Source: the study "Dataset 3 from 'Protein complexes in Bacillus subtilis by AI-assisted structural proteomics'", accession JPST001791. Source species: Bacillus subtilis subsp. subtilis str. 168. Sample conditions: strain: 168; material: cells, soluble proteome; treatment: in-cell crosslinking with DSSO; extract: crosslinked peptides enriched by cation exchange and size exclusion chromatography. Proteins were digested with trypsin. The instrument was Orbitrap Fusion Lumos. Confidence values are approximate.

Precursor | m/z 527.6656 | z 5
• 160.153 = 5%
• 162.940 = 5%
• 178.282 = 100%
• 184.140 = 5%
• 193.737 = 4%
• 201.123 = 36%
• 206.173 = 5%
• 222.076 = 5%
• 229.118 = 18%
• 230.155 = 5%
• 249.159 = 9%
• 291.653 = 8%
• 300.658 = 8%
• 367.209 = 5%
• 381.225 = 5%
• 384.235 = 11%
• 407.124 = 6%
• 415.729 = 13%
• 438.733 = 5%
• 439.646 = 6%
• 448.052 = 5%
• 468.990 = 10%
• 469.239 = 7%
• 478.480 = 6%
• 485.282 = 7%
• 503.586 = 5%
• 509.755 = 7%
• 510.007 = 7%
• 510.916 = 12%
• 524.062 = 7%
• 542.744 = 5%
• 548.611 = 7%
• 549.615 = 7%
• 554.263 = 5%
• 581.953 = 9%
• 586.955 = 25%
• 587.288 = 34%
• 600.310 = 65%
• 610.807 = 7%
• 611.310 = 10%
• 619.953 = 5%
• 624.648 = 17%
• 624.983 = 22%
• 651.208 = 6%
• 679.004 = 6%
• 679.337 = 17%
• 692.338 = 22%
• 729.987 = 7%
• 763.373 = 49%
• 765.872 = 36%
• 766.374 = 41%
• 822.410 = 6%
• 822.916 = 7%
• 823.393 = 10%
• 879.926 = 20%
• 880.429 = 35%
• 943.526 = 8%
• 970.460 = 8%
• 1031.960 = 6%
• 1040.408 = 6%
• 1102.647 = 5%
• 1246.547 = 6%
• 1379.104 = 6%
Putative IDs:
  RLNTDYIDLFYIHFPDEHTPK - very strong, 99%
Bond coverage: 13 of 20
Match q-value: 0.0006
Protein match: Aldo-keto reductase IolS (iolS, P46336)
Precursor neutral mass: 2633.292 Da
Fragment matches: 611.310 = y5 | 823.393 = y7 | 970.460 = y8 | 554.263 = y9^2 | 610.807 = y10^2 | 692.338 = y11^2 | 765.872 = y12^2 | 510.916 = y12^3 | 822.410 = y13^2 | 548.611 = y13^3 | 879.926 = y14^2 | 586.955 = y14^3 | 624.648 = y15^3 | 679.004 = y16^3 | 384.235 = b3 | 485.282 = b4 | 600.310 = b5 | 300.658 = b5^2 | 763.373 = b6 | 438.733 = b7^2 | 367.209 = b3-17 | 291.653 = b5-18^2 | 524.062 = p-18^5 | 201.123 = internal ID-28 | 229.118 = internal ID | 587.288 = y14^3 isotope | 624.983 = y15^3 isotope | 766.374 = y12^2 isotope | 822.916 = y13^2 isotope | 880.429 = y14^2 isotope